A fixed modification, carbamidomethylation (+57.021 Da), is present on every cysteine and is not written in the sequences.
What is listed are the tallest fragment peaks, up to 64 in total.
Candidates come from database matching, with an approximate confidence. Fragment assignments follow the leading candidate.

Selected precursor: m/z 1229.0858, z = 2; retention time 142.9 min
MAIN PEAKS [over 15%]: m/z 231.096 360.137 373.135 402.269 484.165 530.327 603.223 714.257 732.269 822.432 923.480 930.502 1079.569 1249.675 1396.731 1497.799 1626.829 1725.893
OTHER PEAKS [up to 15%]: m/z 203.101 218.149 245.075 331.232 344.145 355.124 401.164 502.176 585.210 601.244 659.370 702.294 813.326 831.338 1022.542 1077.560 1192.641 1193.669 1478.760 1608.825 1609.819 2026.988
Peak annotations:
218.149  y2 +AK
331.232  y3 +L
402.269  y4 +A
530.327  y5 +Q
659.370  y6 +E
822.432  y7 +Y
923.480  y8 +T
1022.542  y9 +V
1079.569  y10 +G
1192.641  y11 +L
1249.675  y12 +G
1396.731  y13 +F
1497.799  y14 +T
1626.829  y15 +E
1725.893  y16 +V
2026.988  y19 +GDE
231.096  b2 +TE
360.137  b3 +E
603.223  b6 +AGD
732.269  b7 +E
831.338  b8 +V
1608.825  y15-18
585.210  b6-18
714.257  b7-18
813.326  b8-18
203.101  a2
245.075  int DE
344.145  int DEV
373.135  int EAGD
401.164  int GDEV
1609.819  y15-18 M+1
Candidates:
* TEEAGDEVETFGLGVTYEQALAK: 99%
Elemental formula: C107H165N25O41
Theoretical neutral mass: 2456.1595 Da
Backbone bonds with an ion: 19 of 22
Observed mass: 2456.157 Da

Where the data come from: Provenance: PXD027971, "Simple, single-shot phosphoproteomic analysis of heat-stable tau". Species listed for the study: Macaca mulatta and Rattus norvegicus. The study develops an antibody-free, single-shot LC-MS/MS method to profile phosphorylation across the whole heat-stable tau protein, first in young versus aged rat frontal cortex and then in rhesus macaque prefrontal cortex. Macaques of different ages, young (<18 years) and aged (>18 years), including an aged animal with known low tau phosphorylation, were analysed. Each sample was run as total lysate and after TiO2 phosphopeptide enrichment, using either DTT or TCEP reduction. The sample: material: dorsolateral prefrontal cortex; time: 28.6 years of age; age group: aged; extract: heat-stable fraction, total lysate (unenriched). Enzyme used for proteolysis: trypsin. Instrument = Q Exactive.